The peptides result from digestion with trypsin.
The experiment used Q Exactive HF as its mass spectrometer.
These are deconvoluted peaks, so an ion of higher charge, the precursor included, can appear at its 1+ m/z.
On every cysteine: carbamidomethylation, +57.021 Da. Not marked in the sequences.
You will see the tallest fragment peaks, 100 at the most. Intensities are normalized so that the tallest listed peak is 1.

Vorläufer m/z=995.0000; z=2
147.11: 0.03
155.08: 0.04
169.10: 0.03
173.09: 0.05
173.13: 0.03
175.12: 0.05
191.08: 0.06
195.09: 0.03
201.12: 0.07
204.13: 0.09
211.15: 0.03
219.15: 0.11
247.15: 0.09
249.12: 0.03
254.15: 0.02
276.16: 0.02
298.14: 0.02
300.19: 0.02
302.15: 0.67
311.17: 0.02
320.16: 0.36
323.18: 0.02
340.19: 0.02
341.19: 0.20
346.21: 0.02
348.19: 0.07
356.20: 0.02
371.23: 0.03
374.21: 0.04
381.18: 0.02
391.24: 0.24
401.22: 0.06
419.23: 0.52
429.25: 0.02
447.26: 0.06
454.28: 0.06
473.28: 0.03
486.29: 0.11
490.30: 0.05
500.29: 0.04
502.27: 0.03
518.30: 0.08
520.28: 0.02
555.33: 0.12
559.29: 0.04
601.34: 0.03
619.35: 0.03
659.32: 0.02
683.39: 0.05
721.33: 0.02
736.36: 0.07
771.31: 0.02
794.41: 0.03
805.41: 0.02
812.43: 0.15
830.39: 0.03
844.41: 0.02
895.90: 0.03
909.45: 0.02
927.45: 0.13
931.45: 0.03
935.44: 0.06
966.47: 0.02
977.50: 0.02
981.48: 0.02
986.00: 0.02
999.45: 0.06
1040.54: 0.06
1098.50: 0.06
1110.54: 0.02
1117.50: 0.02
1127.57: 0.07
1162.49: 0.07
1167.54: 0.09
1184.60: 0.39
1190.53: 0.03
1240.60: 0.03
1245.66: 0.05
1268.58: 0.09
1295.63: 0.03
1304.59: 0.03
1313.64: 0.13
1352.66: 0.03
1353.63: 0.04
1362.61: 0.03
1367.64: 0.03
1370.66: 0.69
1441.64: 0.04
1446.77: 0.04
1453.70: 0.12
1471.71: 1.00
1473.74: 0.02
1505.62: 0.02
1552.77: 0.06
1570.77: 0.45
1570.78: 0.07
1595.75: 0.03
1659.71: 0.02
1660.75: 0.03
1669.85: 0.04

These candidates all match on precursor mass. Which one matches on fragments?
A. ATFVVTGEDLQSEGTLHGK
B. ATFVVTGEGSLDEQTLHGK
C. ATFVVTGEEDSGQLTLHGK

ATFVVTGEGSLDEQTLHGK, option B. Matched b and y ions by option: 18 for A, 23 for B and 18 for C.

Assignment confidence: 99%
Marked peaks: 147.11 y1+ | 155.08 b2-H2O+ | 173.09 b2+ | 173.13 int(VT-CO) | 195.09 int(HG) | 201.12 int(VT) | 204.13 y2+ | 219.15 int(FV-CO) | 247.15 int(FV) | 249.12 int(TF) | 300.19 int(VVT) | 302.15 b3-H2O+ | 320.16 b3+ | 323.18 y3-H2O+ | 341.19 y3+ | 346.21 int(FVV) | 348.19 int(TFV) | 391.24 a4+ | 401.22 b4-H2O+ | 419.23 b4+ | 447.26 int(TFVV) | 454.28 y4+ | 490.30 a5+ | 500.29 b5-H2O+ | 518.30 b5+ | 555.33 y5+ | 601.34 b6-H2O+ | 619.35 b6+ | 683.39 y6+ | 736.36 y14++ | 794.41 y7-H2O+ | 805.41 b8+ | 812.43 y7+ | 909.45 y8-H2O+ | 927.45 y8+ | 931.45 b10-H2O+ | 986.00 prec-H2O++ | 1040.54 y9+ | 1110.54 y10-NH3+ | 1127.57 y10+ | 1184.60 y11+ | 1295.63 y12-H2O+ | 1313.64 y12+ | 1352.66 y13-H2O+ | 1353.63 y13-NH3+ | 1370.66 y13+ | 1453.70 y14-H2O+ | 1471.71 y14+ | 1552.77 y15-H2O+ | 1570.77 y15+ | 1669.85 y16+